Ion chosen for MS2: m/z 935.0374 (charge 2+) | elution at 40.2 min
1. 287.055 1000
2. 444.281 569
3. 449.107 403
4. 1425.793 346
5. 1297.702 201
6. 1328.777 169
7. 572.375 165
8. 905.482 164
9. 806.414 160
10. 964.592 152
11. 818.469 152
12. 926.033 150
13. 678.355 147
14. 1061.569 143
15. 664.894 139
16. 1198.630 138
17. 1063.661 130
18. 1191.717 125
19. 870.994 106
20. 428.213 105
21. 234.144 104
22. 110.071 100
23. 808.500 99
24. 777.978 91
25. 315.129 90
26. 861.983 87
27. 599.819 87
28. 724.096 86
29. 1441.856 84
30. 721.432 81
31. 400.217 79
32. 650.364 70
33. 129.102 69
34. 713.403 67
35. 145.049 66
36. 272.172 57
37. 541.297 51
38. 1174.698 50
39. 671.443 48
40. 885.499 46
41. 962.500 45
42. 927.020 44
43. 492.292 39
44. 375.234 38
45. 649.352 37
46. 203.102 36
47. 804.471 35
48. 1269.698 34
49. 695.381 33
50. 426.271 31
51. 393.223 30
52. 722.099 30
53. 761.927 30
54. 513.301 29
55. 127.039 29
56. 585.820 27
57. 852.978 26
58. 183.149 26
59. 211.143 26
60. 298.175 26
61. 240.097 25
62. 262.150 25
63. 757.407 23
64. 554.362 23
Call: AGADILHQVGVHVKPISK, probability 99%
Modified residues: none; Formula: C84H141N25O23; Mass error: -1.6 ppm; Intensity explained: 70%; Bond coverage: 14 of 17; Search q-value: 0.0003
Peak labels:
1. 287.055 1000 "none"
2. 444.281 569 "y4"
3. 449.107 403 "none"
4. 1425.793 346 "b14"
5. 1297.702 201 "b13"
6. 1328.777 169 "y12"
7. 572.375 165 "y5"
8. 905.482 164 "b9"
9. 806.414 160 "b8"
10. 964.592 152 "y9"
11. 818.469 152 "b16(2+)"
12. 926.033 150 "precursor-18(2+)"
13. 678.355 147 "b7"
14. 1061.569 143 "b11"
15. 664.894 139 "y12(2+)"
16. 1198.630 138 "b12"
17. 1063.661 130 "y10"
18. 1191.717 125 "y11"
19. 870.994 106 "none"
20. 428.213 105 "b5"
21. 234.144 104 "y2"
22. 110.071 100 "immonium H"
23. 808.500 99 "y7"
24. 777.978 91 "y14(2+)"
25. 315.129 90 "b4"
26. 861.983 87 "b17(2+)"
27. 599.819 87 "b12(2+)"
28. 724.096 86 "none"
29. 1441.856 84 "y13"
30. 721.432 81 "y13(2+)"
31. 400.217 79 "a5"
32. 650.364 70 "a7"
33. 129.102 69 "y1-18"
34. 713.403 67 "b14(2+)"
35. 145.049 66 "none"
36. 272.172 57 "none"
37. 541.297 51 "b6"
38. 1174.698 50 "y11-17"
39. 671.443 48 "y6"
40. 885.499 46 "none"
41. 962.500 45 "b10"
42. 927.020 44 "none"
43. 492.292 39 "ILHQ internal"
44. 375.234 38 "none"
45. 649.352 37 "b13(2+)"
46. 203.102 36 "none"
47. 804.471 35 "none"
48. 1269.698 34 "a13"
49. 695.381 33 "none"
50. 426.271 31 "y4-18"
51. 393.223 30 "VGVH internal"
52. 722.099 30 "none"
53. 761.927 30 "b15(2+)"
54. 513.301 29 "a6"
55. 127.039 29 "none"
56. 585.820 27 "none"
57. 852.978 26 "b17-18(2+)"
58. 183.149 26 "PI-28 internal"
59. 211.143 26 "PI internal"
60. 298.175 26 "PIS internal"
61. 240.097 25 "none"
62. 262.150 25 "none"
63. 757.407 23 "none"
64. 554.362 23 "y5-18"

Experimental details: Conditions of this sample: organism: Brassica napus; material: rapeseed protein isolate; extract: alkaline extraction, acid precipitation, soluble at pH 7.2, ultrafiltration 3 kDa. Proteins were subjected to digestion with trypsin. Recorded with HCD fragmentation (instrument: Orbitrap Exploris 480).